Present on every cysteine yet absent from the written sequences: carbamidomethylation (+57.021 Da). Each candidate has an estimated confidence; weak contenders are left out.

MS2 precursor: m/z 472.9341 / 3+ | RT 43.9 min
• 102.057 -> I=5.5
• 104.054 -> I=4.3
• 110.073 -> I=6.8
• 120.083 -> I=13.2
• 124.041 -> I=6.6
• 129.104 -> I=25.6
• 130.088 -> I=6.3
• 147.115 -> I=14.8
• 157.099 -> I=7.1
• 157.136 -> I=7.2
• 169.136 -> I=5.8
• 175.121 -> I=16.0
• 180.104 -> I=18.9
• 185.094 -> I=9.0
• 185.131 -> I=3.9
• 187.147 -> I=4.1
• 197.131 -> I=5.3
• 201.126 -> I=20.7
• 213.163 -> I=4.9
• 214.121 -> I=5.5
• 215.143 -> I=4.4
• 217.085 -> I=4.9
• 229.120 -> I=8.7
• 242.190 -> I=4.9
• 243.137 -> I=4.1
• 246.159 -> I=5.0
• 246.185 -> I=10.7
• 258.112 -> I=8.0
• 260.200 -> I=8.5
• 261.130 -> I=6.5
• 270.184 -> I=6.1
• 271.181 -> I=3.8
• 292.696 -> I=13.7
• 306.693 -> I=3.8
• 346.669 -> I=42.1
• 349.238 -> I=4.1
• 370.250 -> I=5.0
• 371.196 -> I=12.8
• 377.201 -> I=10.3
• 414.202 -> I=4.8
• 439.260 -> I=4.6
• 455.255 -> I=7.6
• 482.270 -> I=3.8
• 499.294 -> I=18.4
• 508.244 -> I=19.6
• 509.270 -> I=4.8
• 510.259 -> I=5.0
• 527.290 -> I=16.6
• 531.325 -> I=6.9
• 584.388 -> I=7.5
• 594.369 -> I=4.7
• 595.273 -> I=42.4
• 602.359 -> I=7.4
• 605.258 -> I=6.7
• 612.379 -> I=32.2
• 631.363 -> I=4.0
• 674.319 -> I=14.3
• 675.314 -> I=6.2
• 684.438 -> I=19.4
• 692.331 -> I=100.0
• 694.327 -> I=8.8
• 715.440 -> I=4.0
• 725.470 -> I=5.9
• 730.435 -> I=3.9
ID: IKQEIIPSMMAR
How sure: very strong, 99%
PTMs: none
Backbone bonds with an ion: 10 of 11
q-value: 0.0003
Source protein: GNAT family N-acetyltransferase (RAK27_01375, A0AAW9JYM9)
Order not shown by the fragments: I1-K2
Fragment annotation: 175.121 [y1]; 246.159 [y2]; 377.201 [y3]; 508.244 [y4]; 595.273 [y5]; 692.331 [y6]; 346.669 [y6²⁺]; 242.190 [b2]; 370.250 [b3]; 499.294 [b4]; 612.379 [b5]; 306.693 [b5²⁺]; 725.470 [b6]; 674.319 [y6-H2O]; 482.270 [b4-NH3]; 594.369 [b5-H2O]; 584.388 [a5]; 157.099 [int. PS-CO]; 185.094 [int. PS]; 215.143 [int. EI-CO]; 243.137 [int. EI]; 258.112 [int. QE]; 371.196 [int. QEI]; 102.057 [imm(E)]; 104.054 [imm(M)]

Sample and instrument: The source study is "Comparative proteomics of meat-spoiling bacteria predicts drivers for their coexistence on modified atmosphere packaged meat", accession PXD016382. The sample: material: bacterial cells; medium: meat simulation medium; time: exponential growth phase. Enzyme: trypsin. Fragmentation by HCD; spectra measured on Q Exactive HF-X.